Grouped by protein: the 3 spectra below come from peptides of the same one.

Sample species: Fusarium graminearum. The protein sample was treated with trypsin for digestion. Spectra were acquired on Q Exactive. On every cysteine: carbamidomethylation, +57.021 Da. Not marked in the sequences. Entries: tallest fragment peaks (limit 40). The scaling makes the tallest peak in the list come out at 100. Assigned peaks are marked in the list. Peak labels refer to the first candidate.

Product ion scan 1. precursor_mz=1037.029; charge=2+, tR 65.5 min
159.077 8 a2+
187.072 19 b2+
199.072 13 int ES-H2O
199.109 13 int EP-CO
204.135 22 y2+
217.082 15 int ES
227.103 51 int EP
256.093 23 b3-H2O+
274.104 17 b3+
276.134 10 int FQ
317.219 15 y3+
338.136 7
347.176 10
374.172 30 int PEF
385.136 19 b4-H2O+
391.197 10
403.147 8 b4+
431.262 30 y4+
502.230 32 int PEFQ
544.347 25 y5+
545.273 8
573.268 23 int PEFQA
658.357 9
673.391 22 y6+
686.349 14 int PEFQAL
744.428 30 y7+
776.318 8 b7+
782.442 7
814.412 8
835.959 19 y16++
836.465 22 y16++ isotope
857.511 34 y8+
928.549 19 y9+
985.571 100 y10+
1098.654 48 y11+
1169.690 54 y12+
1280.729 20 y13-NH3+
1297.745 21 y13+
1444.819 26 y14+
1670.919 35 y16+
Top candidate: GESEPEFQALGALAELNLGK
Confidence: 99%
Other candidates: none found

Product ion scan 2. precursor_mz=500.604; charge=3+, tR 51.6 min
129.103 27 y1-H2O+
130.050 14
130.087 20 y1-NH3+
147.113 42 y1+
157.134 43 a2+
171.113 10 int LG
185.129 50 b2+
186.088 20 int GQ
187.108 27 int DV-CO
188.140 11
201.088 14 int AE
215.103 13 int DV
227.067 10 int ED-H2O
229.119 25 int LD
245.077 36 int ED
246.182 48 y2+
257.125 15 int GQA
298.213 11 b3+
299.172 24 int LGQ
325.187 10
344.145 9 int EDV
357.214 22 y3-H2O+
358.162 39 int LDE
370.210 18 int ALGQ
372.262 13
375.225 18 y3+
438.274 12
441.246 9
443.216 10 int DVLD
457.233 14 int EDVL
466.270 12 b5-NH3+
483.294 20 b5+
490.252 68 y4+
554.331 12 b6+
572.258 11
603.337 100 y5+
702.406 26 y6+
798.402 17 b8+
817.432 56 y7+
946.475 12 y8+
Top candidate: LALGQAEDVLDEVK
Confidence: 99%
Other candidates: none found

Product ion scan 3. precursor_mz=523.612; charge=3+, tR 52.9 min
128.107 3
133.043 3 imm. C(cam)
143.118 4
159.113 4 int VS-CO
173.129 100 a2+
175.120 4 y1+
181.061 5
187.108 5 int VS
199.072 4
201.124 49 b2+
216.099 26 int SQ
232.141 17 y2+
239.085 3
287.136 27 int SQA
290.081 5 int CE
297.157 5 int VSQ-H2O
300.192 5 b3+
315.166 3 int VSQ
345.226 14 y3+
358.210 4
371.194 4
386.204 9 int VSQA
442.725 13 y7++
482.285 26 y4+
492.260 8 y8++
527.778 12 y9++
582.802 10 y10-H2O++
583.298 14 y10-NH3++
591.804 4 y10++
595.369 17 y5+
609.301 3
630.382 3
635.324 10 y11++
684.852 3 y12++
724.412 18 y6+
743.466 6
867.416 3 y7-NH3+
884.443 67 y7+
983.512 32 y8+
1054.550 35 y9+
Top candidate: SLVSQAVCELHLGR
Confidence: 99%
Other candidates: none found

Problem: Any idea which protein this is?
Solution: Coatomer subunit epsilon (FUG_LOCUS35120, A0A2H3FFK5, Gibberella zeae).

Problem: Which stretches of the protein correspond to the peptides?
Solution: LALGQAEDVLDEVK (50-63), GESEPEFQALGALAELNLGK (64-83), SLVSQAVCELHLGR (205-218).

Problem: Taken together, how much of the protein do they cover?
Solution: Coverage = 48/294 residues = 16%.